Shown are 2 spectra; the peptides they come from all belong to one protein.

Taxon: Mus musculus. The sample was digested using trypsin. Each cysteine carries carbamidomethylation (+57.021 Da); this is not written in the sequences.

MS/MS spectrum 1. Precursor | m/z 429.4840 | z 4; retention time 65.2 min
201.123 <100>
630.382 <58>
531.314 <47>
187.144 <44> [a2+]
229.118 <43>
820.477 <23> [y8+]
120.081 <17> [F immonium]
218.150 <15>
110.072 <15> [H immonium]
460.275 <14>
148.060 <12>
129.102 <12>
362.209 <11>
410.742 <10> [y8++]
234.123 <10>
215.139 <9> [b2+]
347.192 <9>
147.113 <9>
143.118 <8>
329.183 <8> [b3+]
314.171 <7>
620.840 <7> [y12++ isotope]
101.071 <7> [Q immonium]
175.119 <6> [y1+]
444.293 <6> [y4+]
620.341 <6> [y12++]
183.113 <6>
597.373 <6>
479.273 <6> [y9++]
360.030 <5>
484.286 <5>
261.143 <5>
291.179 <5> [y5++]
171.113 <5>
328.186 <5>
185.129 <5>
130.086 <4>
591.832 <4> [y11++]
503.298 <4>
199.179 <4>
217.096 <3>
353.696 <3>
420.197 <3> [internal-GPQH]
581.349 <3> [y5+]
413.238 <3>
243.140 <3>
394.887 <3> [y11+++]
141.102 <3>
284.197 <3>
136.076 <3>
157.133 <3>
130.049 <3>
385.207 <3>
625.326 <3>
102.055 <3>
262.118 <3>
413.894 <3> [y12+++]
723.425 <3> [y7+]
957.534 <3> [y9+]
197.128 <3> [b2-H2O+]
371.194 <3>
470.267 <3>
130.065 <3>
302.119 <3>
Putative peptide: TLNFGPQHPAAHGVLR
How sure: 0.99

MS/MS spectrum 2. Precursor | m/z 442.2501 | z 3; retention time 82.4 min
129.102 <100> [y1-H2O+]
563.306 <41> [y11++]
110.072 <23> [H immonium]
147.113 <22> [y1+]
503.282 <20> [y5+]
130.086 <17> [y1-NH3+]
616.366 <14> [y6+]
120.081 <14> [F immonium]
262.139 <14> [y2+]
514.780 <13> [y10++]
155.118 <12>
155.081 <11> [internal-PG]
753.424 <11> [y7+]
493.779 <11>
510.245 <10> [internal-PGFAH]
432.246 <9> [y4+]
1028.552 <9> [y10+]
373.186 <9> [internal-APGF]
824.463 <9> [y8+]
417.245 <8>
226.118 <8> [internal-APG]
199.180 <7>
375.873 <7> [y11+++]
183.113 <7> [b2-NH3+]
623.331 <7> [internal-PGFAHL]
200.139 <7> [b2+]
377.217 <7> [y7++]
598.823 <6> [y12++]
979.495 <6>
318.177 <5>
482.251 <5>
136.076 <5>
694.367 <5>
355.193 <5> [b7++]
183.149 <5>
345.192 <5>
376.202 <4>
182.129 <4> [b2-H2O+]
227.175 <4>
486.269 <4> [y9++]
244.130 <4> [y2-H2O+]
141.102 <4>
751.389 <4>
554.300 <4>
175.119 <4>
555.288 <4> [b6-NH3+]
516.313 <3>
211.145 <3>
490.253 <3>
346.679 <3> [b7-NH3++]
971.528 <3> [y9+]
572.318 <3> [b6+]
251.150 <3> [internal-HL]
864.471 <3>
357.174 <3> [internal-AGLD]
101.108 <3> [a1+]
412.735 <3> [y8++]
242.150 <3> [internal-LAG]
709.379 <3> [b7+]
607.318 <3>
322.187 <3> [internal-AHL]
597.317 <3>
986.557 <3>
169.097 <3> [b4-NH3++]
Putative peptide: KAPGFAHLAGLDK
How sure: 0.99

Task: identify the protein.
NADH dehydrogenase [ubiquinone] iron-sulfur protein 2, mitochondrial (Ndufs2, Q91WD5).

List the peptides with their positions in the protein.
TLNFGPQHPAAHGVLR (81-96), KAPGFAHLAGLDK (425-437).

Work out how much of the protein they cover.
29 of its 463 residues (6%).